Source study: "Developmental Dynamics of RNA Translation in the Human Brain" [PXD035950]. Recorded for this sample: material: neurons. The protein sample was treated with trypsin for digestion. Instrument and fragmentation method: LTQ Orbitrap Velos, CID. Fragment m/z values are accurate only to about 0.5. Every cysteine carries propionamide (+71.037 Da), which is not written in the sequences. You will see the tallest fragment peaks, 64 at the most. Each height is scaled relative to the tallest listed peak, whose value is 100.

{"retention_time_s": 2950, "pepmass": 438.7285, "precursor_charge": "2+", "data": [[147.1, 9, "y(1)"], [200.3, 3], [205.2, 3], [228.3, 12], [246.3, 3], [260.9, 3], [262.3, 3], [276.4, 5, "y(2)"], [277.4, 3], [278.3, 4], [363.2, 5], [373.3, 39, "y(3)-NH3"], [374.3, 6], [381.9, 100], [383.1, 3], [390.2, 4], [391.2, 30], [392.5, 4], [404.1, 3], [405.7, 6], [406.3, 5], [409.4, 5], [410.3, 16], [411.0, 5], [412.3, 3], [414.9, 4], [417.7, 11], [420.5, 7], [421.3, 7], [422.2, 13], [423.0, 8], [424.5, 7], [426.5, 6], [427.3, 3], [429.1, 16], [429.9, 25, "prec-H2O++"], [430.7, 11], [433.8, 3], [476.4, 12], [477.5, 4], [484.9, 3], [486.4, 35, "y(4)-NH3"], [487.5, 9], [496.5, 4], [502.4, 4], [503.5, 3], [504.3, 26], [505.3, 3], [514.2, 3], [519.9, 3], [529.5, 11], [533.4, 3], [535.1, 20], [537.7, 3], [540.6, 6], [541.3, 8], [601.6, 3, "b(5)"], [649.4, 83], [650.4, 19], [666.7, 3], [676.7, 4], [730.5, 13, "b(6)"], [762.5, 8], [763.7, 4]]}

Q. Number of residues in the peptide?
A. Residue count: 7.

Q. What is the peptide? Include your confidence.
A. EMLLNEK (prob. 0.85)

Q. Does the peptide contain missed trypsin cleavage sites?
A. Zero.

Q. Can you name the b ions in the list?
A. b5 and b6.

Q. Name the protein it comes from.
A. Glycine--tRNA ligase (GARS1, P41250), residues 531 to 537.

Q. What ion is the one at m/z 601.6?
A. At m/z 601.6: b(5), corresponding to the first 5 residues (EMLLN), charge 1+.